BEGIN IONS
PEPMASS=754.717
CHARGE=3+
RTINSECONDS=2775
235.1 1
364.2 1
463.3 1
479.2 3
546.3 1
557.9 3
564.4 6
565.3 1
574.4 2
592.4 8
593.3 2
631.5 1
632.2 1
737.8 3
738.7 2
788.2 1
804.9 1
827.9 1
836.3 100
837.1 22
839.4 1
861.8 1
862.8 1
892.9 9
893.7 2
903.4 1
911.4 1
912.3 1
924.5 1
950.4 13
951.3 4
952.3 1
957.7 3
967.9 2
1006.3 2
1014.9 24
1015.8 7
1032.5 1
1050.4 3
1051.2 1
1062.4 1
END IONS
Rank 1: YAEDIPVNVSMNEAIELAKR (0.90)
Molecular formula: C98H160N26O33S; Theoretical neutral mass: 2261.1362 Da; Bond coverage: 6 of 19; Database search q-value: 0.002; Protein: Transcription antitermination protein NusB (nusB, P54520); Residues: 88-107; Taxon: Bacillus subtilis; Precursor neutral mass: 2261.129 Da; Cleavage: one end was not made by the enzyme; Order not shown by the fragments: P6-V7, N8-R20
Annotated peaks: b4 at 479.2, y15+++ at 557.9, a5 at 564.4, b5-H2O at 574.4, b5 at 592.4, b5 isotope at 593.3, y13++ at 737.8, y15++ at 836.3, y16++ at 892.9, y17++ at 950.4, y18++ at 1014.9, y19++ at 1050.4

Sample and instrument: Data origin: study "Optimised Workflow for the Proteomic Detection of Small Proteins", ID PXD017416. Sampled organism(s): Bacillus subtilis subsp. subtilis str. 168. Conditions of this sample: strain: 168 trp+; material: cells (intracellular proteins); extract: Arg-C digest; method: LTQ Orbitrap Elite, CID. Acquired with CID fragmentation. Fragment tolerance: 0.5 m/z.